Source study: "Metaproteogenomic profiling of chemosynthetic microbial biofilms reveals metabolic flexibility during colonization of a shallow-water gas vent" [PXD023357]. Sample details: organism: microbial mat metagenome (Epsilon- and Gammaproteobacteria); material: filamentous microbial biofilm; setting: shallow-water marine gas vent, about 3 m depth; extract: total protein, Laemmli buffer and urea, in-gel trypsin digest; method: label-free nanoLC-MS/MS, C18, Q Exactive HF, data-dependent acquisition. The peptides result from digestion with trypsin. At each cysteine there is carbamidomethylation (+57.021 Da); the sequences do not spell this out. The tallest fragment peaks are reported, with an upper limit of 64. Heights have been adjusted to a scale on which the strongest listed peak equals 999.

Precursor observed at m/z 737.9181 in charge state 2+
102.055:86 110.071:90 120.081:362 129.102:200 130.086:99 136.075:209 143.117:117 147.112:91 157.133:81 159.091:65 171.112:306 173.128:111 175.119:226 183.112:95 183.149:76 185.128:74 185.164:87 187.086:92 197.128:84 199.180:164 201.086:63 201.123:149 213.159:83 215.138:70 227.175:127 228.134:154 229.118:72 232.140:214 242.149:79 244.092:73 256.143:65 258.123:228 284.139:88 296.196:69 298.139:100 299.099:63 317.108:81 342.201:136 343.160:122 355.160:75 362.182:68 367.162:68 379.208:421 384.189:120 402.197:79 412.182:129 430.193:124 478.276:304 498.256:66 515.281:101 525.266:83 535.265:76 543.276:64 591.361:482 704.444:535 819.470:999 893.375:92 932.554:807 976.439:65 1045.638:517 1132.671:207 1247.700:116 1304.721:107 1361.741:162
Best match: LGGN(deam)SLLDILVFGR
Certainty: high, 99%
Mods: deamidation on N4; Chemical formula: C67H111N17O20; Share of listed intensity explained: 74%; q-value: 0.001; Order not fixed by the main ion series: none
Peak assignments: 120.081 imm. F; 143.117 a(2); 171.112 b(2); 173.128 SL-CO internal; 175.119 y(1); 183.112 SL-H2O internal; 185.164 LV-CO internal; 199.180 LL-CO internal; 201.123 SL internal; 213.159 LV internal; 227.175 LL internal; 228.134 b(3); 229.118 LD internal; 232.140 y(2); 317.108 GGN(deam)S internal; 342.201 LLD internal; 343.160 b(4); 362.182 y(3)-NH3; 379.208 y(3); 402.197 a(5); 412.182 b(5)-H2O; 430.193 b(5); 478.276 y(4); 515.281 a(6); 525.266 b(6)-H2O; 543.276 b(6); 591.361 y(5); 704.444 y(6); 819.470 y(7); 932.554 y(8); 1045.638 y(9); 1132.671 y(10); 1247.700 y(11); 1304.721 y(12); 1361.741 y(13)